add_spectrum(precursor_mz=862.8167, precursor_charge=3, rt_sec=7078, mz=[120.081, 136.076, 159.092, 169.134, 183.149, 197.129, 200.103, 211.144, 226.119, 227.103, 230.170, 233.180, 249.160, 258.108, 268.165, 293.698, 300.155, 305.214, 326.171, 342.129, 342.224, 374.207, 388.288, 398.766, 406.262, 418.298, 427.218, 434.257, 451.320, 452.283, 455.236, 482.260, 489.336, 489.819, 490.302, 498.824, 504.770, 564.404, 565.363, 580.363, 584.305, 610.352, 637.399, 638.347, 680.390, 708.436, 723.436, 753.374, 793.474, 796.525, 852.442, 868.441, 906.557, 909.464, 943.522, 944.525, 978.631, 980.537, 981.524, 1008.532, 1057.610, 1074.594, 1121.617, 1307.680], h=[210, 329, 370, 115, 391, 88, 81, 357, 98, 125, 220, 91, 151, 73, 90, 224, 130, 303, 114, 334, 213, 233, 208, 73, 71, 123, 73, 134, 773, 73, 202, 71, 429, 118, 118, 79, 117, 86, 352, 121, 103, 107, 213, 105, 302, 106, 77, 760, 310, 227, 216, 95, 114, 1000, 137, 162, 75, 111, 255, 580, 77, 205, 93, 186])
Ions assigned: 120.08 (Imm-F); 136.08 (Imm-Y); 183.15 (PL-CO internal); 211.14 (PL internal); 300.16 (IAD internal); 305.21 (tag ion); 326.17 (DPL internal); 374.21 (PLY internal); 406.26 (a1); 434.26 (b1); 451.32 (y1); 565.36 (y2); 610.35 (a3); 638.35 (b3); 680.39 (y3); 753.37 (b4); 793.47 (y4); 852.44 (b5); 906.56 (y5); 909.46 (b6); 980.54 (a7); 1008.53 (b7); 1121.62 (b8); 1307.68 (b10)
What it could be:
  [TMTpro]-EGFDVGVIADPLYILDNK[TMTpro] (prob. 99%)
Modifications: a TMTpro tag on the N-terminus and a TMTpro tag on K18 | Share of listed intensity explained: 55% | Source protein: Long-chain fatty acid transport protein 5 (Slc27a5, Q9ES38) | Position in protein: 651-668 | Protein's organism: Rattus norvegicus

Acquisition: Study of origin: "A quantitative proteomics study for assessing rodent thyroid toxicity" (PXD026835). The sample is from Rattus norvegicus. Experimental condition: strain: Wistar (RjHan:WI), male; material: liver; fraction: 1. The proteins had been digested by trypsin. Instrument = Q Exactive HF; fragmentation = HCD.